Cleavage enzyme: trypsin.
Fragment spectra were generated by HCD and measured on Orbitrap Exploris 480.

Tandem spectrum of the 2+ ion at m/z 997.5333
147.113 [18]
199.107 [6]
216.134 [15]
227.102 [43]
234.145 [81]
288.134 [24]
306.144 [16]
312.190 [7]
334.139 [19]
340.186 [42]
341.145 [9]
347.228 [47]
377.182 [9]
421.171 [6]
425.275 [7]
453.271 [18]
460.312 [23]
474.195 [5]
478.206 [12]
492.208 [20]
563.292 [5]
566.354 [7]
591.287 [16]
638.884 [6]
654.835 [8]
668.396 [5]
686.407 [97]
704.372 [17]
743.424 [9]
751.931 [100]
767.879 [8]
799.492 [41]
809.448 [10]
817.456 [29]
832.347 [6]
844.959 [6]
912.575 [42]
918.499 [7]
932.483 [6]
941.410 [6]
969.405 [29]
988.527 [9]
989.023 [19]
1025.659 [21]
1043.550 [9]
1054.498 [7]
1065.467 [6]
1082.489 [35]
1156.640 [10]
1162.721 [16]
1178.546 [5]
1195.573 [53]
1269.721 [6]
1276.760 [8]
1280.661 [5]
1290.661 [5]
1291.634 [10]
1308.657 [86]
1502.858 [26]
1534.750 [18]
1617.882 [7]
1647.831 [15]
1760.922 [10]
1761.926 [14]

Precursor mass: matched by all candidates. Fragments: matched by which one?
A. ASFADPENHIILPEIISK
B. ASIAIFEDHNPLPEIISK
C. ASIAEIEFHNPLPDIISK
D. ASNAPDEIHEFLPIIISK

A = ASFADPENHIILPEIISK. b and y ions with a match: 30 for A, 14 for B, 9 for C and 9 for D.

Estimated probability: 99%
Explained peaks:
- 147.11: y_1
- 199.11: internal PE-CO
- 216.13: y_2-H2O
- 227.10: internal PE
- 234.15: y_2
- 288.13: b_3-H2O
- 306.14: b_3
- 334.14: internal FAD
- 340.19: internal LPE
- 341.15: internal PEN
- 347.23: y_3
- 377.18: b_4
- 421.17: internal SFAD
- 453.27: internal ILPE
- 460.31: y_4
- 474.20: b_5-H2O
- 478.21: internal PENH
- 492.21: b_5
- 591.29: internal PENHI
- 638.88: y_11^2
- 654.84: b_12^2
- 668.40: y_6-H2O
- 686.41: y_6
- 704.37: internal PENHII
- 743.42: y_13-NH3^2
- 751.93: y_13^2
- 767.88: b_14^2
- 799.49: y_7
- 809.45: y_14^2
- 832.35: b_8
- 844.96: y_15^2
- 912.58: y_8
- 918.50: y_16^2
- 941.41: a_9
- 969.41: b_9
- 988.53: p-H2O^2
- 989.02: p-NH3^2
- 1025.66: y_9
- 1054.50: a_10
- 1065.47: b_10-NH3
- 1082.49: b_10
- 1162.72: y_10
- 1178.55: b_11-NH3
- 1195.57: b_11
- 1276.76: y_11
- 1280.66: a_12
- 1291.63: b_12-NH3
- 1308.66: b_12
- 1502.86: y_13
- 1534.75: b_14
- 1617.88: y_14
- 1647.83: b_15
- 1760.92: b_16
- 1761.93: b_16 M+1